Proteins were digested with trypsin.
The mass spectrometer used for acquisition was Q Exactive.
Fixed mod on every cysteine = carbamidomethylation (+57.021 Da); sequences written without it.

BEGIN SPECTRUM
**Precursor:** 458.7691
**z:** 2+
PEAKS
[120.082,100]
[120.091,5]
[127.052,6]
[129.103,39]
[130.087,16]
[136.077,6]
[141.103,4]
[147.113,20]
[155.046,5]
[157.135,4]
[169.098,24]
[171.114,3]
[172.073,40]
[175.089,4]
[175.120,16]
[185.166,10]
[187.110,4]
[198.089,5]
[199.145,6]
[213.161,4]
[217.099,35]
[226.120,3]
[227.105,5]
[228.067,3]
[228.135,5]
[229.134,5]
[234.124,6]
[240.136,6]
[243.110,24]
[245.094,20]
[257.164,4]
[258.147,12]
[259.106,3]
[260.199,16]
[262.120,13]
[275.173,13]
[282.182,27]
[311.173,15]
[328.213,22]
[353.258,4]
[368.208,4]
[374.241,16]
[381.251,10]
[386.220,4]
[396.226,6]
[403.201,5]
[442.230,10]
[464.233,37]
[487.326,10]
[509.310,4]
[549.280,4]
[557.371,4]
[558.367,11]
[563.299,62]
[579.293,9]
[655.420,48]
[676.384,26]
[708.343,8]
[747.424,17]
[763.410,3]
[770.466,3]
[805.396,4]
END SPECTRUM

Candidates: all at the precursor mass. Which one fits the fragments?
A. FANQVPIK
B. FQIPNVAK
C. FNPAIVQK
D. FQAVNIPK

Candidate C, FNPAIVQK. Compare the matched b and y ions: 2 for A, 1 for B, 8 for C and 1 for D.

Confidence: 0.99
Ions assigned: imm(F) = 120.082, y6 = 655.420, y1-H2O = 129.103, int. PAI = 282.182, y6^2 = 328.213, y1 = 147.113, b2-NH3 = 245.094, y3 = 374.241, y1-NH3 = 130.087, b2 = 262.120, y2 = 275.173, y2-NH3 = 258.147, y5 = 558.367, y4 = 487.326, int. PAIV = 381.251, a2 = 234.124, int. NPAI = 396.226, int. PAIVQ = 509.310, y2-H2O = 257.164